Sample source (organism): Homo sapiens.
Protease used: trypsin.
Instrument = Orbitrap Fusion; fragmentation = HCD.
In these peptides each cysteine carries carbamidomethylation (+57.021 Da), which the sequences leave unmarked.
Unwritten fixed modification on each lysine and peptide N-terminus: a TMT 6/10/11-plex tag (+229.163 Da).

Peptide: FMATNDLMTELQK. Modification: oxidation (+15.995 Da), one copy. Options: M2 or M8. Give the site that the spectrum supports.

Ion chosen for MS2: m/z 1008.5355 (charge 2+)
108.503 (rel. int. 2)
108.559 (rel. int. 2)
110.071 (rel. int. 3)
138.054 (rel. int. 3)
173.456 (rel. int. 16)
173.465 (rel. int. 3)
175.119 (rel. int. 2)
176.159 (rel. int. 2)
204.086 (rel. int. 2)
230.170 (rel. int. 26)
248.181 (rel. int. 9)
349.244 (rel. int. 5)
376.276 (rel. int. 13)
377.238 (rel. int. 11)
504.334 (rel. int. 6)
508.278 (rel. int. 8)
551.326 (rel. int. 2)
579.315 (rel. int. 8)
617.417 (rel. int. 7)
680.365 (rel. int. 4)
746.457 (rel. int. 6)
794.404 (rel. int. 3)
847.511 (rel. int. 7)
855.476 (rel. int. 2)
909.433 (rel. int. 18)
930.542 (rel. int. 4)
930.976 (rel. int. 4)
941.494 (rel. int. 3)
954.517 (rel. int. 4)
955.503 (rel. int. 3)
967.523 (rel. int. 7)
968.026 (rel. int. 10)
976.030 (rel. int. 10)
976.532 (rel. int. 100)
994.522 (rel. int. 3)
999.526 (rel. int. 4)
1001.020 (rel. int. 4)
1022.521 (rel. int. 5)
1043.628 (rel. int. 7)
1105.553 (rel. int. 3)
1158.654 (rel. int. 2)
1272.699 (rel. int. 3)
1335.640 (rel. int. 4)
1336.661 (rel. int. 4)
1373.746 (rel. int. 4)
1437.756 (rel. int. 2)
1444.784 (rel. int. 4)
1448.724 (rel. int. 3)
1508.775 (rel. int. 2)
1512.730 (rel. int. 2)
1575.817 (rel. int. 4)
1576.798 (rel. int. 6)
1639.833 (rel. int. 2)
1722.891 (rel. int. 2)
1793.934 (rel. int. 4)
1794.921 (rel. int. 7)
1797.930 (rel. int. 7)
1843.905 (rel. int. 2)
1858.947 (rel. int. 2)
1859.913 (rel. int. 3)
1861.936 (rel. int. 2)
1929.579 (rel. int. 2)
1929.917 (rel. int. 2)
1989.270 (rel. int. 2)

site: M8 | peptide: FMATNDLM(ox)TELQK. Take b2 at 508.278, b3 at 579.315 and b6 at 909.433: this evidence fits M8 and not M2.

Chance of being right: 99%
Fragment matches: {"376.276": "y1", "504.334": "y2", "617.417": "y3", "746.457": "y4", "847.511": "y5", "1437.756": "y10", "1508.775": "y11", "1639.833": "y12", "377.238": "b1", "508.278": "b2", "579.315": "b3", "680.365": "b4", "794.404": "b5", "909.433": "b6", "1022.521": "b7", "1512.730": "b11", "930.542": "y6-CH4SO", "976.532": "y6-H2O", "1043.628": "y7-CH4SO", "1158.654": "y8-CH4SO", "1272.699": "y9-CH4SO", "1373.746": "y10-CH4SO", "1444.784": "y11-CH4SO", "1575.817": "y12-CH4SO", "1105.553": "b8-CH4SO", "1335.640": "b10-CH4SO", "1448.724": "b11-CH4SO", "349.244": "a1", "551.326": "a3", "994.522": "a7", "999.526": "precursor-H2O++", "230.170": "cleaved tag"}